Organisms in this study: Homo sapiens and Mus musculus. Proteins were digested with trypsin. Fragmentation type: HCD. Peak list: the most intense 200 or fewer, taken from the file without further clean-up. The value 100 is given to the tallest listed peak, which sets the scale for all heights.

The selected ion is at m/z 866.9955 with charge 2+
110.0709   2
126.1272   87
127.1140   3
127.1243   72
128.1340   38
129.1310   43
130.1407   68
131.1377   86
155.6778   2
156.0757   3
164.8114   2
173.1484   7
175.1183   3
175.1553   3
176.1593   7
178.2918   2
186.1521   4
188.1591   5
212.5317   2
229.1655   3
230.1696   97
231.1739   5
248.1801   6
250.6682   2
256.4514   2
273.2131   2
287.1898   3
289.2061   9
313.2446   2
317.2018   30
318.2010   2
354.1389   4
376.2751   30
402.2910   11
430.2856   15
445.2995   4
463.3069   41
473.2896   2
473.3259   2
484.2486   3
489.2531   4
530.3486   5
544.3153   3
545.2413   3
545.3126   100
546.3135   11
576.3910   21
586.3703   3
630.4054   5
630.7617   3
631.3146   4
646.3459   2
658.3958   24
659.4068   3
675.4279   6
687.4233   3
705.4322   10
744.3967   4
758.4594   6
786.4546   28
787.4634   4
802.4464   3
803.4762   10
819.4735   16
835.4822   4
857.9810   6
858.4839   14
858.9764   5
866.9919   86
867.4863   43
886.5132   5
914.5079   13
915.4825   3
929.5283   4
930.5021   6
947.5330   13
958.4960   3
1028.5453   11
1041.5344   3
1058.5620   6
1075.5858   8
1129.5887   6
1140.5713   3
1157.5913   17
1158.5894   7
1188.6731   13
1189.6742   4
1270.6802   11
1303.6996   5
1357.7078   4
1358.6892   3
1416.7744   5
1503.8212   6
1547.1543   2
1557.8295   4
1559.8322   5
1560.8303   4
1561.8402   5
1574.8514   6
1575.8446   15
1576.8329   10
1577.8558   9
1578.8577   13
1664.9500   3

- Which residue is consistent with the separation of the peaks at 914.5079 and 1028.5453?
  A difference of 114.0374 is observed; it matches asparagine (N), residue mass 114.0429.

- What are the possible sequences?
  1) [TMT6plex]-SLDLQQNEISK[TMT6plex] (0.99)

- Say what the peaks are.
  reporter ion	126.13
reporter ion	127.12
reporter ion	128.13
reporter ion	129.13
reporter ion	130.14
reporter ion	131.14
whole tag	230.17
whole tag iso1	231.17
a(1)	289.21
b(1)	317.20
y(1)	376.28
a(2)	402.29
b(2)	430.29
y(2)-H2O	445.30
y(2)	463.31
internal LQQN	484.25
b(3)	545.31
b(3) iso1	546.31
y(3)	576.39
b(4)	658.40
y(4)-H2O	687.42
y(4)	705.43
a(5)	758.46
b(5)	786.45
b(5) iso1	787.46
y(5)-NH3	802.45
y(5)	819.47
prec-H2O^2+	857.98
prec-NH3^2+	858.48
prec^2+	866.99
prec^2+ iso1	867.49
a(6)	886.51
b(6)	914.51
y(6)-H2O	929.53
y(6)-NH3	930.50
y(6)	947.53
b(7)	1028.55
y(7)-NH3	1058.56
y(7)	1075.59
b(8)-NH3	1140.57
b(8)	1157.59
b(8) iso1	1158.59
y(8)	1188.67
y(8) iso1	1189.67
b(9)	1270.68
y(9)	1303.70
b(10)	1357.71
y(10)	1416.77